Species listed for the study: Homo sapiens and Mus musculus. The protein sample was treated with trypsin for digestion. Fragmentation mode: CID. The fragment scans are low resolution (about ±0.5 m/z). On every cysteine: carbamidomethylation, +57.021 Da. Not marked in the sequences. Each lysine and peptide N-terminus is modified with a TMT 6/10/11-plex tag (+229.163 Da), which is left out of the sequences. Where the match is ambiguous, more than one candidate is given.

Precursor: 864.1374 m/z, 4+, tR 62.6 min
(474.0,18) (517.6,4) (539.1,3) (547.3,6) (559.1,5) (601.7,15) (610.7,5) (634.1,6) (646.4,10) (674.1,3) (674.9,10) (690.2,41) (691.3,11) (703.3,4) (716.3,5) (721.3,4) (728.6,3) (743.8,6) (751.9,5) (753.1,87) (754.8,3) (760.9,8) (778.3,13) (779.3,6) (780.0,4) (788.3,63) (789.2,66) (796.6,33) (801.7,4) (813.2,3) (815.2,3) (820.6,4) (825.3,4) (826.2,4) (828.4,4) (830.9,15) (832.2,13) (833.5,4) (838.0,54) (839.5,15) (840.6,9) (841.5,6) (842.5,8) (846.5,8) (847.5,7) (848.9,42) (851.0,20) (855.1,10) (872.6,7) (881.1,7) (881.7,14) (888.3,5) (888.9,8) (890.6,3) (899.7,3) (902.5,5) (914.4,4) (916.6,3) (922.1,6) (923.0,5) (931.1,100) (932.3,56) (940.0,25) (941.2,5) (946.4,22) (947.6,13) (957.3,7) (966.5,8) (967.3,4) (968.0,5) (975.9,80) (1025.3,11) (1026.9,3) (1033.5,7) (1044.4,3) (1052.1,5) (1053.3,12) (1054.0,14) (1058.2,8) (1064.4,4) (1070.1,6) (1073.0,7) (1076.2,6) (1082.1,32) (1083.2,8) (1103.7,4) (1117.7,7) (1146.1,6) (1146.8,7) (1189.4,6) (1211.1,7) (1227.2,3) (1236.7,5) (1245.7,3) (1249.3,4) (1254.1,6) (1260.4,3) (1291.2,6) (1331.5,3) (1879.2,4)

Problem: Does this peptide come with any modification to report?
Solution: No, there is none to report.

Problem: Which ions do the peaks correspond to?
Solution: y5 547.3, y7 721.3, y8 778.3, y10 946.4, y11 1033.5, y16++ 753.1, y17++ 788.3, y18++ 838.0, y19++ 888.9, y22++ 1025.3, y23++ 1053.3, y24++ 1082.1, y25++ 1117.7, y26++ 1146.1, y28++ 1254.1, b5 690.2, b11++ 646.4, b12++ 674.9, b14++ 760.9, b18++ 940.0, b19++ 975.9, b24++ 1211.1, b17-H2O++ or b17-NH3++ 881.7, b5 isotope 691.3, y10 isotope 947.6

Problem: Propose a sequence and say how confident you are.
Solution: GEGGCPCESGAGGDASTVAPSASESPAGSSSTLAR
Chance of being right: 99%
Close rivals: none close

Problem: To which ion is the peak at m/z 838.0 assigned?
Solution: m/z 838.0 is due to y18++, that is, the last 18 residues (VAPSASESPAGSSSTLAR), charge 2+.